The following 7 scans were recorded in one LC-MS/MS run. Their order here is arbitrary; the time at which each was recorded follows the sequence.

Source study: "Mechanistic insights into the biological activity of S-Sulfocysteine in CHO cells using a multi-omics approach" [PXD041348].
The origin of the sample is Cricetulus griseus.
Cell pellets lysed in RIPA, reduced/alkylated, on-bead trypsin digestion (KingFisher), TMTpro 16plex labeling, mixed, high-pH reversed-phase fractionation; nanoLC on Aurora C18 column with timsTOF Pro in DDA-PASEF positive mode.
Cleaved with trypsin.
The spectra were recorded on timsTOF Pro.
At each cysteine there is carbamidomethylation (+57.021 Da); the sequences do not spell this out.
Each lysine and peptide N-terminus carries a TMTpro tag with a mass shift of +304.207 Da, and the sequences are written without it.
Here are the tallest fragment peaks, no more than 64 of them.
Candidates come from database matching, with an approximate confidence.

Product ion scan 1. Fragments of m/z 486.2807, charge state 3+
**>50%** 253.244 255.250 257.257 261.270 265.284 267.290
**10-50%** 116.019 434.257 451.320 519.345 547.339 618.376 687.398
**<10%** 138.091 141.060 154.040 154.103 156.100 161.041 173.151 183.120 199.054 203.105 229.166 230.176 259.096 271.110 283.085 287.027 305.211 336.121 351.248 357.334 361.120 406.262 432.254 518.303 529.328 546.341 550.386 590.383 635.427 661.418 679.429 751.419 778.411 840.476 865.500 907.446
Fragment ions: 305.211 -> intact tag, 406.262 -> a1, 434.257 -> b1, 451.320 -> y1, 519.345 -> a2, 529.328 -> b2-H2O, 547.339 -> b2, 550.386 -> y2, 590.383 -> a3, 618.376 -> b3, 661.418 -> y3-H2O, 679.429 -> y3, 778.411 -> b4, 907.446 -> b5
Matches:
  ELACEVK, 99%
Retention time: 80.3 min

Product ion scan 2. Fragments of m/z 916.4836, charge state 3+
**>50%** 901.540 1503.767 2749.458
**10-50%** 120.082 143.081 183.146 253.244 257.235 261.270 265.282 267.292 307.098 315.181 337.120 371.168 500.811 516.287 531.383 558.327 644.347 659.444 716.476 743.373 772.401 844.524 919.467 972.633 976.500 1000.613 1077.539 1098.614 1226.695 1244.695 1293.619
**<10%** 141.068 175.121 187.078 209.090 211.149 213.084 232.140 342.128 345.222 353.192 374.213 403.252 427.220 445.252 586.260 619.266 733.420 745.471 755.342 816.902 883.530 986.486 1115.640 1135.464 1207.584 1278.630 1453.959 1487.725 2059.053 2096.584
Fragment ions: 120.082 -> imm F, 143.081 -> internal-AA, 175.121 -> y1, 232.140 -> y2, 342.128 -> internal-DEP, 371.168 -> internal-QGQG, 374.213 -> y4, 427.220 -> internal-EPLS, 445.252 -> y5, 516.287 -> y6, 531.383 -> b2, 644.347 -> y7, 659.444 -> b3, 716.476 -> b4, 743.373 -> y15-H2O 2+, 772.401 -> y8, 816.902 -> y16 2+, 844.524 -> b5, 883.530 -> b6-H2O, 901.540 -> b6, 919.467 -> y9, 976.500 -> y10, 1000.613 -> b7, 1077.539 -> y11, 1098.614 -> b8-NH3, 1115.640 -> b8, 1244.695 -> b9, 1293.619 -> y13, 1503.767 -> y15
Matches:
  IIQGQGVDEPLSETGFQQAAAAGR, 99%
Retention time: 121.5 min

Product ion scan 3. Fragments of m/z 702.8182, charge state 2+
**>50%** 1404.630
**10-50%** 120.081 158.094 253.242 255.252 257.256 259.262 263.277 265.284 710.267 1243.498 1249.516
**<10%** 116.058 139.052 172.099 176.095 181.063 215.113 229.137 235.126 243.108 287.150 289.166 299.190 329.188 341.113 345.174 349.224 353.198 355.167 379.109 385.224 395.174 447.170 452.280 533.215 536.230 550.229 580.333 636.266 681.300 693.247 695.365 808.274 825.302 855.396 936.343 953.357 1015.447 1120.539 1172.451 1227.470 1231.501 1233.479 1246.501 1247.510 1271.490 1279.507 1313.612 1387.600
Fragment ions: 120.081 -> imm F, 158.094 -> y1-NH3, 215.113 -> y2-NH3, 289.166 -> y3, 452.280 -> b1, 533.215 -> y5-NH3, 580.333 -> b2, 693.247 -> y6-NH3, 695.365 -> b3, 710.267 -> y6, 808.274 -> y7-NH3, 825.302 -> y7, 855.396 -> b4, 936.343 -> y8-NH3, 953.357 -> y8, 1015.447 -> b5, 1404.630 -> prec
Matches:
  FQDCCTGGR, 99%
Retention time: 49.1 min

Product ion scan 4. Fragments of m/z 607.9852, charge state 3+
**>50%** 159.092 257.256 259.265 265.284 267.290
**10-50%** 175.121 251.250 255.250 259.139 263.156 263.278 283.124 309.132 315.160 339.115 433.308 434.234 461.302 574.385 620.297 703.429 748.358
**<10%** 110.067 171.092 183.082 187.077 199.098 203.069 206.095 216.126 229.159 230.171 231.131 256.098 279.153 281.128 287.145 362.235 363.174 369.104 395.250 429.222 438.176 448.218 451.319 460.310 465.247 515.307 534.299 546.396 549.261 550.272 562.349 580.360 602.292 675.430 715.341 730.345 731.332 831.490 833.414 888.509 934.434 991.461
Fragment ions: 159.092 -> imm W, 175.121 -> y1, 259.139 -> y2-NH3, 362.235 -> b1, 433.308 -> a2, 434.234 -> y4, 461.302 -> b2, 546.396 -> a3, 549.261 -> y5, 574.385 -> b3, 602.292 -> y6-H2O, 620.297 -> y6, 675.430 -> a4, 703.429 -> b4, 730.345 -> y7-H2O, 731.332 -> y7-NH3, 748.358 -> y7, 831.490 -> b5, 888.509 -> b6, 934.434 -> y8, 991.461 -> y9
Matches:
  GVLEQGWQADSATR, 99%
Retention time: 92.4 min

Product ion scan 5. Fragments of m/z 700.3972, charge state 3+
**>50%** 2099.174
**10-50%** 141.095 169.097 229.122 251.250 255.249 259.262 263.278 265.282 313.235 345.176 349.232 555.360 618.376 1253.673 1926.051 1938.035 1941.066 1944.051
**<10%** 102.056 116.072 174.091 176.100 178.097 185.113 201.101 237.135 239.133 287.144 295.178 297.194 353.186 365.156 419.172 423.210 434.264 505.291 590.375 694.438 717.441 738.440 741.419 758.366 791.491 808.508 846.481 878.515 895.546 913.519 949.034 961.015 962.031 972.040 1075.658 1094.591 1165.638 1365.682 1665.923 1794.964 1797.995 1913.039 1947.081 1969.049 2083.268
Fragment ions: 102.056 -> imm E, 434.264 -> b1, 505.291 -> b2, 555.360 -> y5, 590.375 -> a3, 618.376 -> b3, 694.438 -> y6-NH3, 717.441 -> b4, 741.419 -> y14 2+, 791.491 -> y7-NH3, 808.508 -> y7, 846.481 -> b5, 878.515 -> y8-NH3, 895.546 -> y8, 913.519 -> b15 2+, 1094.591 -> y10-NH3, 1165.638 -> y11-NH3, 1253.673 -> y12, 1665.923 -> y16, 2099.174 -> prec
Matches:
  EALVEAASESPRPALVR, 99%
Retention time: 101.9 min

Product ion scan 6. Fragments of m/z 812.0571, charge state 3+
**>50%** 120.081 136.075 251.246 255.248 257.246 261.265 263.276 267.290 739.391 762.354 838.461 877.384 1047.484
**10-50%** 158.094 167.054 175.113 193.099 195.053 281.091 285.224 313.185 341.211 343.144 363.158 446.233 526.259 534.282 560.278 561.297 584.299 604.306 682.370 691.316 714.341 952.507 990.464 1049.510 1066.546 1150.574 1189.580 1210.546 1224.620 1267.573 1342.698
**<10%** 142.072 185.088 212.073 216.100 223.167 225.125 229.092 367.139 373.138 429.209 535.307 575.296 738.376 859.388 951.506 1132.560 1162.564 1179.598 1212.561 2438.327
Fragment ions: 120.081 -> imm F, 136.075 -> imm Y, 158.094 -> y1-NH3, 229.092 -> internal-NN, 343.144 -> internal-MNP, 429.209 -> y4-NH3, 446.233 -> y4, 535.307 -> b2, 560.278 -> y5, 682.370 -> b3, 691.316 -> y6, 739.391 -> b4, 762.354 -> y7, 838.461 -> b5, 877.384 -> y8, 952.507 -> b6, 990.464 -> y9, 1047.484 -> y10, 1049.510 -> b7-NH3, 1066.546 -> b7, 1150.574 -> b8-NH3, 1210.546 -> y11, 1224.620 -> b9, 1267.573 -> y12
Matches:
  ETFGVNNTGYGIDAMNPSSR, 99%
Retention time: 111.2 min

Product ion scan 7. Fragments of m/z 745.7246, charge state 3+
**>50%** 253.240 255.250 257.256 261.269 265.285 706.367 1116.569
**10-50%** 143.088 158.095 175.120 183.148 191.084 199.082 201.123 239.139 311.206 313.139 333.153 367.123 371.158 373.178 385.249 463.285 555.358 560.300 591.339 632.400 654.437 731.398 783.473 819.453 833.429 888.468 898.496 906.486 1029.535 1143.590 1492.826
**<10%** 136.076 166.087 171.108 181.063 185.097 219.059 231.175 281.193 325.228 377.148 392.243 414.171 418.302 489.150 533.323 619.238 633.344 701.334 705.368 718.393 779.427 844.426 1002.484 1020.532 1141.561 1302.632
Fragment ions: 158.095 -> y1-NH3, 175.120 -> y1, 385.249 -> y3, 392.243 -> b1, 463.285 -> b2, 555.358 -> y5, 591.339 -> b3, 654.437 -> y6, 706.367 -> b4, 783.473 -> y7, 819.453 -> b5, 888.468 -> b6-H2O, 898.496 -> y8, 906.486 -> b6, 1020.532 -> b7, 1029.535 -> y9, 1116.569 -> y10
Matches:
  SAQDLSNVSMDEVGIPLR, 99%
Retention time: 129.6 min